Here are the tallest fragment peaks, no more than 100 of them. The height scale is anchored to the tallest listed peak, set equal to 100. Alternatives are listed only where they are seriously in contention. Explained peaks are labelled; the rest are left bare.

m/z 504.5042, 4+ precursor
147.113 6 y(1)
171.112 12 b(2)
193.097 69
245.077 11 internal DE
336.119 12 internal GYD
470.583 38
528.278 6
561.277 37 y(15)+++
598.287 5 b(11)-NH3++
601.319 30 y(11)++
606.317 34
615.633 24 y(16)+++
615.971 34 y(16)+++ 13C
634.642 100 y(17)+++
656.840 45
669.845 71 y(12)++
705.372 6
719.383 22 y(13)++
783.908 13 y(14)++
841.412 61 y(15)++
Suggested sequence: LGYDEVHNARGEDGKNIK
Assignment confidence: 0.90
Mods: none
Elemental formula: C85H135N27O30
Calculated mass: 2013.9868 Da
Explained intensity: 69%
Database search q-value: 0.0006
From protein: Outer membrane porin F (oprF, Q88L46)
Protein positions: 70-87
Species: Pseudomonas putida
Measured neutral mass: 2013.988 Da

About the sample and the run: The origin of the sample is Pseudomonas putida KT2440. The sample: strain: PaW85 (KT2440 isogenic); material: whole cells; genotype: truA deletion; medium: M9 glucose + casamino acids; time: mid-log phase. Proteins were cut into peptides with trypsin. Instrument = LTQ Orbitrap XL.